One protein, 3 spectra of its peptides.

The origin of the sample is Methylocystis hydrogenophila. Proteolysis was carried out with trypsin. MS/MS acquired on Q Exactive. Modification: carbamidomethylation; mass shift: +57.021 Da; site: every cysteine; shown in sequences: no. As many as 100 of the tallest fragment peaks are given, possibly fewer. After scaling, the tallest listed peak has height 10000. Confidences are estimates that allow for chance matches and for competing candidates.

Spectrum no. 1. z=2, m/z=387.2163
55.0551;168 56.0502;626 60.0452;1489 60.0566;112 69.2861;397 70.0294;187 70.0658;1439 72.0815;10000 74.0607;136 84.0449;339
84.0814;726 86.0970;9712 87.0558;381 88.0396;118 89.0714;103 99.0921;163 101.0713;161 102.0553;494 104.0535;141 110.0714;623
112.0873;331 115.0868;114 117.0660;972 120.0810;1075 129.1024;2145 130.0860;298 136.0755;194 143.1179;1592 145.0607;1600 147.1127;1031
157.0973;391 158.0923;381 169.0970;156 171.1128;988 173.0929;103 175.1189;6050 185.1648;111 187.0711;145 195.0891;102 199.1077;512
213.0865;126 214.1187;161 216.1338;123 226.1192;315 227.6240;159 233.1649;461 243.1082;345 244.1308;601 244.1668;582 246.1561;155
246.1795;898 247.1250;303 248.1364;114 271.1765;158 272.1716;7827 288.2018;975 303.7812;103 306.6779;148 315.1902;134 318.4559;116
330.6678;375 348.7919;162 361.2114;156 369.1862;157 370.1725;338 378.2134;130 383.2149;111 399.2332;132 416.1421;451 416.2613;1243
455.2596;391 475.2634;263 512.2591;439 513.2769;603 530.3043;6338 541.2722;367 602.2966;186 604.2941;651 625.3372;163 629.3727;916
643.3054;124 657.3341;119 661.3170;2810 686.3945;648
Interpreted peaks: y1 (175.12), y2 (288.20), y3 (416.26), y4 (530.30), y5 (629.37), y5(2+) (315.19), y6 (686.39), b2 (145.06), b3 (244.13), y1-NH3 (158.09), y2-NH3 (271.18), y3-NH3 (399.23), y4-NH3 (513.28), y5-NH3(2+) (306.68), b3-H2O (226.12), a1 (60.05), a2 (117.07), a3 (216.13), prec-H2O(2+) (378.21), internal GV-CO (129.10), internal GV (157.10), internal VN (214.12), internal NQ (243.11), internal VNQI (455.26), V immonium (72.08), Q-NH3 immonium (84.04), L/I immonium (86.10), N immonium (87.06), Q immonium (101.07), R-NH3 immonium (112.09)
ID: SGVNQIR
P(correct): 99%

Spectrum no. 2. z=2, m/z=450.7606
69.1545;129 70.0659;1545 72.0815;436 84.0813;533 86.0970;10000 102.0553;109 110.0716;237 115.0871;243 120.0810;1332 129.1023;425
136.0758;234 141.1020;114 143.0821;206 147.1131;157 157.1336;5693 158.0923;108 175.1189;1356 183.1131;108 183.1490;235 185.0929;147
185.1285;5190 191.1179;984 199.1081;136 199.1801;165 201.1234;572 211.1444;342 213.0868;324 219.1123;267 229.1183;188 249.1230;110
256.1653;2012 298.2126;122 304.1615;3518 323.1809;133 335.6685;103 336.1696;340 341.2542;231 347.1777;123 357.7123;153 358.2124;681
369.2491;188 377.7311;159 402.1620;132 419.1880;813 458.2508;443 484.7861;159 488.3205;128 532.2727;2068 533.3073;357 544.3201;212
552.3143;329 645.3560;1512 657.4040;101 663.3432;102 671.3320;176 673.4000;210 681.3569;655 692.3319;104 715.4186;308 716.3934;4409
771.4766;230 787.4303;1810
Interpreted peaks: y1 (175.12), y2 (304.16), y3 (419.19), y4 (532.27), y5 (645.36), y5(2+) (323.18), y6 (716.39), y7 (787.43), b2 (185.13), b3 (256.17), b4 (369.25), y1-NH3 (158.09), y3-NH3 (402.16), a2 (157.13), a4 (341.25), internal AA-CO (115.09), internal AA (143.08), internal LD-CO (201.12), internal LD (229.12), internal ALL (298.21), L/I immonium (86.10), E immonium (102.06)
ID: LAALLDER
P(correct): 99%

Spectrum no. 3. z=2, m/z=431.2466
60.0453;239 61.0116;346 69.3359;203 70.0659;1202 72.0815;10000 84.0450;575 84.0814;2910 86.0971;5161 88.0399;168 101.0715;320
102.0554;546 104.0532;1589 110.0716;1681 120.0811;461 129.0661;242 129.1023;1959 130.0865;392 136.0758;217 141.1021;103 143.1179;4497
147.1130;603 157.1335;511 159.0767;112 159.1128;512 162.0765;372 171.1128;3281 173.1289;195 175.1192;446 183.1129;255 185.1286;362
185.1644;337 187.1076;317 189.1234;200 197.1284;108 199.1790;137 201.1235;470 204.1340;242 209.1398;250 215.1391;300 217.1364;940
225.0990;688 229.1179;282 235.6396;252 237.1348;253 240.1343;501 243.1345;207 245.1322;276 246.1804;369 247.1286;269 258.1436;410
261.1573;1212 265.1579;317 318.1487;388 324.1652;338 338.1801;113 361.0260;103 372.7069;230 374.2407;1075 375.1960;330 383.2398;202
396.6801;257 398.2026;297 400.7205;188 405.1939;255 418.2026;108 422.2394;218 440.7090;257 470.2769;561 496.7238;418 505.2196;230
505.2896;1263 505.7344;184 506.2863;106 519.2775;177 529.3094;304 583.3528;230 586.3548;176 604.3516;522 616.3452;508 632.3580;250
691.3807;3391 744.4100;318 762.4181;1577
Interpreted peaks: y1 (147.11), y2 (204.13), y3 (261.16), y4 (374.24), y6 (604.35), y7 (691.38), y8 (762.42), b2 (171.11), b3 (258.14), y1-H2O (129.10), y1-NH3 (130.09), y2-NH3 (187.11), y8-H2O (744.41), y8-H2O(2+) (372.71), b3-H2O (240.13), a2 (143.12), prec-H2O(2+) (422.24), internal AS (159.08), internal ML-CO (217.14), internal ML (245.13), internal SVM (318.15), S immonium (60.05), V immonium (72.08), K-NH3 immonium (84.08), L/I immonium (86.10), M immonium (104.05)
ID: VASVMLGGK
P(correct): 99%

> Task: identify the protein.
Alanine--tRNA ligase (alaS, A0A3G8M7W0, Methylocystis rosea).

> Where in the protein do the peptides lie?
SGVNQIR (2-8), LAALLDER (740-747), VASVMLGGK (845-853).

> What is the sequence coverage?
Coverage = 24/890 residues = 3%.